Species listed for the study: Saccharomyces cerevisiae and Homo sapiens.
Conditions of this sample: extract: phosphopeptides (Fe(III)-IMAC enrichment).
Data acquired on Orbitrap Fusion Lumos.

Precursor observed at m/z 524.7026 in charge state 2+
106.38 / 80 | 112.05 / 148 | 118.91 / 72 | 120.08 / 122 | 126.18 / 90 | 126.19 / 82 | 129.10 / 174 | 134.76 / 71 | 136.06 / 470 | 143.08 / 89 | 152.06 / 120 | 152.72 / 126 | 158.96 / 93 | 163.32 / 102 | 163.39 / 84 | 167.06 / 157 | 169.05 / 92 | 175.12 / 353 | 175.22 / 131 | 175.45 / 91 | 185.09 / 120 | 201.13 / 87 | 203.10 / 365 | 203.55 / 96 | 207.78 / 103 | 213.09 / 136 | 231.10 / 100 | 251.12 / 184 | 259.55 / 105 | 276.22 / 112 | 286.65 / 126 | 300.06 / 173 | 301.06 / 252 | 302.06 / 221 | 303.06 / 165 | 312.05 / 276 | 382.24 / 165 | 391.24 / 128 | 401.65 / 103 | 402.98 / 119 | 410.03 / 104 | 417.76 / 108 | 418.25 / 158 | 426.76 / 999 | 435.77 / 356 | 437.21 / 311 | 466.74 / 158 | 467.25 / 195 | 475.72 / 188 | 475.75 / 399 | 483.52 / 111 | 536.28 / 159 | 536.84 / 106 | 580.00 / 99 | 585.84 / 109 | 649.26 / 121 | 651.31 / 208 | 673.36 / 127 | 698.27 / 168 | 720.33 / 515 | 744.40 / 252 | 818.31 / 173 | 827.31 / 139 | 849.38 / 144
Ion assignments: y1 +R 175.12, y3 +FD 437.21, y4 +V 536.28, y5 +D 651.31, y6 +S[Phospho] 818.31, b2 +TE 231.10, y6-H3PO4 720.33, y7-H3PO4 849.38, b2-H2O 213.09, a2 203.10, precursor-H3PO4²⁺ 475.72, Imm-F 120.08
Suggested sequence: TES[Phospho]DVFDR (confident, 99%)
PTMs: phosphorylation on S3
Theoretical neutral mass: 1047.3910 Da
Precursor error: -0.4 ppm
Order taken from the database: T1-E2, F6-D7